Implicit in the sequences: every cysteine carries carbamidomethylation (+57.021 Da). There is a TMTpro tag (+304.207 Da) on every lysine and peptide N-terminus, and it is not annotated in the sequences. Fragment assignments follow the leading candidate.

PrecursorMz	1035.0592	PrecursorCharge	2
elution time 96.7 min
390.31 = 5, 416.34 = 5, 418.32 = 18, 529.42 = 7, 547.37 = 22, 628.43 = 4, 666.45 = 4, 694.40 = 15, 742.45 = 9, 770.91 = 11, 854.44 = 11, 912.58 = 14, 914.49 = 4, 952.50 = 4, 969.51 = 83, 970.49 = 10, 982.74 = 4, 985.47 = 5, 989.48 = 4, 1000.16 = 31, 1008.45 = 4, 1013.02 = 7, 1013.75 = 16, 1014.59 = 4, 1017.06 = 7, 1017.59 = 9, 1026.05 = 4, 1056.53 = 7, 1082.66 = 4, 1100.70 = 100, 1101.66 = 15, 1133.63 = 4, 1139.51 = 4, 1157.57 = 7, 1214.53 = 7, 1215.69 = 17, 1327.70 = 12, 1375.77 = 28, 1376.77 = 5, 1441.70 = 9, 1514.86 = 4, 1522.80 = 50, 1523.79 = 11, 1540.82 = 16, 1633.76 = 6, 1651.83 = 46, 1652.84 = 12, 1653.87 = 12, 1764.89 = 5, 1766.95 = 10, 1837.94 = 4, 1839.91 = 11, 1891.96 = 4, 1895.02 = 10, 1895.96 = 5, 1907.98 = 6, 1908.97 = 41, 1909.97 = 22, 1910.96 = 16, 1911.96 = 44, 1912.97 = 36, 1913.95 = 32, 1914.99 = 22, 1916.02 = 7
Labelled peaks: 416.34 y4, 628.43 y6, 742.45 y7, 912.58 y9, 1013.75 y10, 1100.70 y11, 1215.69 y12, 1375.77 y13, 1522.80 y14, 1651.83 y15, 418.32 b1, 547.37 b2, 694.40 b3, 854.44 b4, 969.51 b5, 1056.53 b6, 1157.57 b7, 1214.53 b8, 1327.70 b9, 1441.70 b10, 1540.82 b11, 1653.87 b12, 1766.95 b13, 1895.02 b15, 1082.66 y11-18, 1633.76 y15-18, 952.50 b5-17, 1139.51 b7-18, 390.31 a1, 666.45 a3, 1026.05 parent-18^2, 970.49 b5+i, 1014.59 y10+i, 1101.66 y11+i, 1376.77 y13+i, 1652.84 y15+i, 1895.96 b15+i
Possible sequences: {"LEFCDSTGLNVLLGAR": "99%"}
PTMs: only the fixed ones
Chemical formula: C84[13C]7H150N22[15N]2O28S
Calculated monoisotopic mass: 2068.0948 Da
Explained intensity: 62%
Bond coverage: 14 of 15
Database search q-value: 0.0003
Residues the ladder does not order: G14-A15

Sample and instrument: Organism(s): Streptomyces formicae. Sample conditions: material: whole-cell biomass; medium: SFM agar; time: 5 days growth. Digested with trypsin. The instrument was Orbitrap Eclipse, and the fragmentation method was CID. Fragment tolerance: 0.5 m/z.